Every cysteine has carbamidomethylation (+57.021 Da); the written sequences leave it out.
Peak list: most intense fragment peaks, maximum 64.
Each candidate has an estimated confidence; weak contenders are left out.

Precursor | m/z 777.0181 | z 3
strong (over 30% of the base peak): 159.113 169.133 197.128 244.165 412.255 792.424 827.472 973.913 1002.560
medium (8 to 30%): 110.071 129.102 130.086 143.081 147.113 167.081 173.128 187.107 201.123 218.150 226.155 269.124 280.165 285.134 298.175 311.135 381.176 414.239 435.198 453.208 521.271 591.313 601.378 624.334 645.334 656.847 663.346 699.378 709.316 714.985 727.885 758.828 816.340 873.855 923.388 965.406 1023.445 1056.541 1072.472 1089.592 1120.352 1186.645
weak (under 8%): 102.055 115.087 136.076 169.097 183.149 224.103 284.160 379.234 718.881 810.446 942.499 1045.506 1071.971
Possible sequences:
#1 SVPVTVDDDDDDNDPENRIAK	high
Mods: none
Elemental formula: C94H149N27O42
Calculated monoisotopic mass: 2328.0353 Da
Precursor error: -1.2 ppm
Source protein: Transcriptional regulator ATRX (ATRX, P46100)
Protein positions: 1253-1273
Observed mass: 2328.032 Da
Stretches of unproven order: S1-V2, P15-E16, N17-I19
Peak annotations: 147.113 = y_1, 218.150 = y_2, 601.378 = y_5, 827.472 = y_7, 414.239 = y_7^2, 942.499 = y_8, 1056.541 = y_9, 758.828 = y_13^2, 816.340 = y_14^2, 873.855 = y_15^2, 923.388 = y_16^2, 973.913 = y_17^2, 1023.445 = y_18^2, 1071.971 = y_19^2, 714.985 = y_19^3, 187.107 = b_2, 284.160 = b_3, 129.102 = y_1-H2O, 130.086 = y_1-NH3, 201.123 = y_2-NH3, 810.446 = y_7-NH3, 965.406 = y_17-NH3^2, 169.097 = b_2-H2O, 159.113 = a_2, 280.165 = internal-PVT-H2O, 298.175 = internal-PVT, 102.055 = immonium E, 1072.472 = y_19^2 13C

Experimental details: Sample species: Homo sapiens. Conditions of this sample: material: T lymphocyte nuclei; extract: TiO2 phosphopeptide enrichment; silac mix: resting vs IL-2 stimulated 5 min. Proteins were cut into peptides with trypsin. Fragmentation mode: HCD.